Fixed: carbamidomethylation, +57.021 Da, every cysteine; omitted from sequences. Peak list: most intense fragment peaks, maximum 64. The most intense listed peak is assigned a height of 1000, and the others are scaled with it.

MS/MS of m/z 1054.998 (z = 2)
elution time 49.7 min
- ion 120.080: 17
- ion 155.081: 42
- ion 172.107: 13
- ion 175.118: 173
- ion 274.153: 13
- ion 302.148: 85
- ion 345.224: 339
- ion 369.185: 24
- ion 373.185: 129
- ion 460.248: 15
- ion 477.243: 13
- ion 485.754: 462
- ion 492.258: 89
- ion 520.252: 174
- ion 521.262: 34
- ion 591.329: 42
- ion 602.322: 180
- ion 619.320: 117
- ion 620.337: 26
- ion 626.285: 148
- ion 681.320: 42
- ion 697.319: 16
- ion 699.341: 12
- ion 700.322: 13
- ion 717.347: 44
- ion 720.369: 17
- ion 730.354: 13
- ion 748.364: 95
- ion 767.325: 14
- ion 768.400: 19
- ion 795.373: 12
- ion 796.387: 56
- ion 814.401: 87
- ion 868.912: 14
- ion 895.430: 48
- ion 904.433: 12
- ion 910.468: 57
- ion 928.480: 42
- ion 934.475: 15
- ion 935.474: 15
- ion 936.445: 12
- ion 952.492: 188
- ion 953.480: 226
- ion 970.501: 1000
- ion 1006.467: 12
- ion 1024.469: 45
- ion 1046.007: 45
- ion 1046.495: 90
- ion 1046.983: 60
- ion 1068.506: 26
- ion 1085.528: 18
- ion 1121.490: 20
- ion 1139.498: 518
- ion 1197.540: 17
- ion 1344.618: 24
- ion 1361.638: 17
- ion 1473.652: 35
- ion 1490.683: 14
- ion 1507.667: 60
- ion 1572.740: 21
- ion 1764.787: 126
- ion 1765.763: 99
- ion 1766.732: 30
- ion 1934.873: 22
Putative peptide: PGFAFVEFEDPRDAADAVR
Confidence: confident, 99%
Molecular formula: C95H137N25O30 | Cleavages seen: 15 of 18 | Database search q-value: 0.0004 | Organism: Homo sapiens | Measured neutral mass: 2107.981 Da | Residues the ladder does not order: P11-R12, A17-V18
Assignments:
| m/z | ion |
|---|---|
| 175.118 | y1 |
| 345.224 | y3 |
| 460.248 | y4 |
| 602.322 | y6 |
| 717.347 | y7 |
| 970.501 | y9 |
| 485.754 | y9++ |
| 1085.528 | y10 |
| 1361.638 | y12 |
| 681.320 | y12++ |
| 1490.683 | y13 |
| 795.373 | y14++ |
| 868.912 | y15++ |
| 904.433 | y16++ |
| 1006.467 | y18++ |
| 155.081 | b2 |
| 302.148 | b3 |
| 373.185 | b4 |
| 520.252 | b5 |
| 619.320 | b6 |
| 748.364 | b7 |
| 895.430 | b8 |
| 1024.469 | b9 |
| 1139.498 | b10 |
| 1507.667 | b13 |
| 1764.787 | b16 |
| 1934.873 | b18 |
| 699.341 | y7-H2O |
| 700.322 | y7-NH3 |
| 952.492 | y9-H2O |
| 953.480 | y9-NH3 |
| 477.243 | y9-NH3++ |
| 1068.506 | y10-NH3 |
| 1197.540 | y11-NH3 |
| 1344.618 | y12-NH3 |
| 1473.652 | y13-NH3 |
| 730.354 | b7-H2O |
| 1121.490 | b10-H2O |
| 274.153 | a3 |
| 492.258 | a5 |
| 591.329 | a6 |
| 720.369 | a7 |
| 1046.495 | prec-NH3++ |
| 369.185 | internal-DPR |
| 626.285 | internal-PRDAAD |
| 120.080 | F immonium |

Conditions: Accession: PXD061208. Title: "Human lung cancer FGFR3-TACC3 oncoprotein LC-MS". The origin of the sample is Homo sapiens. RIPA lysis, anti-FLAG M2 bead immunoprecipitation, FASP trypsin digestion; nanoLC (C18, 60 min gradient) on Orbitrap Exploris 480 with FAIMS (-40/-60 V), DDA HCD, label-free. The sample: strain: A549; material: cell lysate immunoprecipitate; genotype: FGFR3 overexpression; extract: anti-FLAG immunoprecipitation. The protein sample was treated with trypsin for digestion. The instrument was Orbitrap Exploris 480, and the fragmentation method was HCD.